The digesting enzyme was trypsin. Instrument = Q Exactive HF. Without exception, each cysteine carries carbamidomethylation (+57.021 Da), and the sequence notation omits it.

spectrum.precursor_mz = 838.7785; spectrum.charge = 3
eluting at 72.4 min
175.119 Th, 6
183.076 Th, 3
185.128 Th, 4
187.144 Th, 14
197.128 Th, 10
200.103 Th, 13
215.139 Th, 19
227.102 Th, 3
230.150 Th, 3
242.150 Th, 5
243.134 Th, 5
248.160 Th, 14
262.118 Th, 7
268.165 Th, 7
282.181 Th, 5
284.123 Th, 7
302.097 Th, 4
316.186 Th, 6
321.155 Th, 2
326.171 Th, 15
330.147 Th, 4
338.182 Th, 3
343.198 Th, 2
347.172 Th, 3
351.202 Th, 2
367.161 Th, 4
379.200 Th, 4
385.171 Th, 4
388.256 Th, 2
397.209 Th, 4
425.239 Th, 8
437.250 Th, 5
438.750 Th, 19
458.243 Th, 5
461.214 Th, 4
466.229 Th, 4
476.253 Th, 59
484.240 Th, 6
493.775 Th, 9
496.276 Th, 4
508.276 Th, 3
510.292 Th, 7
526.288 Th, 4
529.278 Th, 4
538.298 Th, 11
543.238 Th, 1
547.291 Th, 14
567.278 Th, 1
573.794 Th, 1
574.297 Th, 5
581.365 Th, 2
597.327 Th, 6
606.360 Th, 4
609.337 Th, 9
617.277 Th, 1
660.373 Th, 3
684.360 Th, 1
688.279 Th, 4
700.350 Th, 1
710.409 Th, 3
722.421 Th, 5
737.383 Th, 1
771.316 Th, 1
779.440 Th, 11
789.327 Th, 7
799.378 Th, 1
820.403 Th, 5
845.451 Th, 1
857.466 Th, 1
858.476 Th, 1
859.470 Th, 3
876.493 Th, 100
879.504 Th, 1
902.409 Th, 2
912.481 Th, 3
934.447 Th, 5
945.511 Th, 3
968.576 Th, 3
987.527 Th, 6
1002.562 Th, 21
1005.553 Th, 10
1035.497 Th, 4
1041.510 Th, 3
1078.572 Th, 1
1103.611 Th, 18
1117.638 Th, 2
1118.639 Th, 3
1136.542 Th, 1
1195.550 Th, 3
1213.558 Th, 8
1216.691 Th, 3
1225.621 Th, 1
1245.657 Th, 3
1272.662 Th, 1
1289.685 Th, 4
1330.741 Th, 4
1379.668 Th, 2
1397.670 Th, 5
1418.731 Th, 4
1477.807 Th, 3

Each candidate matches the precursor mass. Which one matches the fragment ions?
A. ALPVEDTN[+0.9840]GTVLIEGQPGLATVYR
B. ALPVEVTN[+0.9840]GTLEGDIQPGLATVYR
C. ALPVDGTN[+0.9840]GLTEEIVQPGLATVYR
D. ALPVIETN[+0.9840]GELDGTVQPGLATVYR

B, that is, ALPVEVTN[+0.9840]GTLEGDIQPGLATVYR. Matched b and y ions by option: 13 for A, 19 for B, 14 for C and 12 for D.

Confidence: probable
Interpreted peaks: 175.12: y1, 338.18: y2, 437.25: y3, 538.30: y4, 609.34: y5, 722.42: y6, 779.44: y7, 876.49: y8, 438.75: y8++, 1117.64: y10, 1289.69: y12, 1418.73: y13, 845.45: y16++, 185.13: b2, 282.18: b3, 510.29: b5, 710.41: b7, 1225.62: b12, 1397.67: b14, 321.16: y2-NH3, 858.48: y8-H2O, 859.47: y8-NH3, 987.53: y9-NH3, 493.78: y9-H2O++, 1272.66: y12-NH3, 1078.57: b11-H2O, 1379.67: b14-H2O, 242.15: GLA internal, 268.17: PGL internal, 302.10: EGD internal, 326.17: PVE internal, 343.20: GLAT internal, 425.24: PVEV internal, 526.29: PVEVT internal, 1118.64: y10 M+1